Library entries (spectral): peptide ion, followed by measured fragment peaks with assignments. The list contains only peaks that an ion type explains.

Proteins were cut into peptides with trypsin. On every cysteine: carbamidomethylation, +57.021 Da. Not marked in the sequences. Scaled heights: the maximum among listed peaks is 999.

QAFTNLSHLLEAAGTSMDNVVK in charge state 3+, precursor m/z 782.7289
mz=1000.528 int=999 = y19 2+
mz=950.461 int=506 = y9
mz=1021.500 int=232 = y10
mz=199.181 int=195 = internal LL-CO
mz=1092.540 int=189 = y11
mz=497.758 int=189 = b9-H2O 2+
mz=441.217 int=170 = b8-H2O 2+
mz=995.500 int=168 = b9-NH3
mz=221.129 int=168 = internal FT-CO
mz=792.391 int=166 = y7
mz=201.123 int=165 = internal LS
mz=200.103 int=145 = b2
mz=1334.677 int=140 = y13
mz=227.176 int=138 = internal LL
mz=249.123 int=137 = internal FT
mz=618.825 int=134 = b11-H2O 2+
mz=654.336 int=134 = b12-H2O 2+
mz=893.450 int=127 = y8
mz=1108.593 int=121 = b10-NH3
mz=172.108 int=119 = a2
mz=1237.631 int=119 = b11-NH3
mz=1003.504 int=112 = y10-H2O
mz=1221.573 int=108 = y12
mz=775.373 int=95 = y7-NH3
mz=1109.564 int=94 = y21 2+
mz=882.418 int=87 = b8-NH3
mz=246.181 int=85 = y2
mz=881.432 int=85 = b8-H2O
mz=459.294 int=84 = y4
mz=1308.647 int=82 = b12-NH3
Posterior probability: 99%

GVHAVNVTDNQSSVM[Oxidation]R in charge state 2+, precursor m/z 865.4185
mz=365.193 int=999 = b4
mz=294.155 int=978 = b3
mz=464.260 int=610 = b5
mz=1266.578 int=547 = y11
mz=1202.566 int=505 = y11-CH4SO
mz=1053.456 int=478 = y9
mz=833.413 int=453 = precursor-CH4SO 2+
mz=787.370 int=440 = y14 2+
mz=1365.635 int=389 = y12
mz=1301.638 int=382 = y12-CH4SO
mz=1436.662 int=368 = y13
mz=276.145 int=341 = b3-H2O
mz=1372.675 int=306 = y13-CH4SO
mz=677.367 int=292 = b7
mz=989.455 int=291 = y9-CH4SO
mz=755.366 int=260 = y14-CH4SO 2+
mz=209.103 int=245 = internal HA
mz=856.898 int=241 = precursor-NH3 2+
mz=1152.517 int=238 = y10
mz=837.382 int=146 = y7
mz=578.300 int=140 = b6
mz=175.118 int=114 = y1
mz=129.103 int=108 = a2
mz=773.388 int=100 = y7-CH4SO
mz=436.265 int=98 = a5
mz=1088.526 int=95 = y10-CH4SO
mz=308.171 int=88 = internal VHA
mz=952.408 int=79 = y8
mz=778.365 int=79 = b15 2+
mz=337.196 int=76 = a4
mz=876.427 int=70 = b9-NH3
Posterior probability: 99%